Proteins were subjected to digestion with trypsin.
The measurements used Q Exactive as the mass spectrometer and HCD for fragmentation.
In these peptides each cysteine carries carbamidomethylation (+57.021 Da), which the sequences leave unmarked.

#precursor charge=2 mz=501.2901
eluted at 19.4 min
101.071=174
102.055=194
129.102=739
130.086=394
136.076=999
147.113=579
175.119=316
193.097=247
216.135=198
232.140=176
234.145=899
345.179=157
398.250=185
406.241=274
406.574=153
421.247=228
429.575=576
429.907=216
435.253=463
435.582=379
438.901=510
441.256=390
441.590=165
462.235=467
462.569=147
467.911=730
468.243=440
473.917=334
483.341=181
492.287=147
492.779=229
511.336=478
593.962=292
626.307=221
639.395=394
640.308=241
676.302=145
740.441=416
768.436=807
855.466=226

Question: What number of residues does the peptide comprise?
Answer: Number of residues: 8.

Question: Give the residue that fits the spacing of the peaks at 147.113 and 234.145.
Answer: Delta = 87.032; match: serine (S) (residue mass 87.032).

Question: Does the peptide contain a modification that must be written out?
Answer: None to report.

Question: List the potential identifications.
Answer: RQLIQESK
Certainty: almost certain
Runners-up: none close

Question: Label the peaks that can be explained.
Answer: 147.113 -> y1 | 234.145 -> y2 | 398.250 -> b3 | 511.336 -> b4 | 639.395 -> b5 | 768.436 -> b6 | 855.466 -> b7 | 129.102 -> y1-H2O | 130.086 -> y1-NH3 | 216.135 -> y2-H2O | 345.179 -> y3-H2O | 483.341 -> a4 | 740.441 -> a6 | 492.287 -> precursor-H2O^2 | 492.779 -> precursor-NH3^2 | 101.071 -> imm. Q | 102.055 -> imm. E

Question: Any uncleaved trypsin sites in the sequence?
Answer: No cut occurred after R1, so the count is 1.

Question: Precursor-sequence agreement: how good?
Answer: The calculated m/z is 501.2905, so the error is -0.9 ppm.

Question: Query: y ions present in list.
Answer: y1 and y2.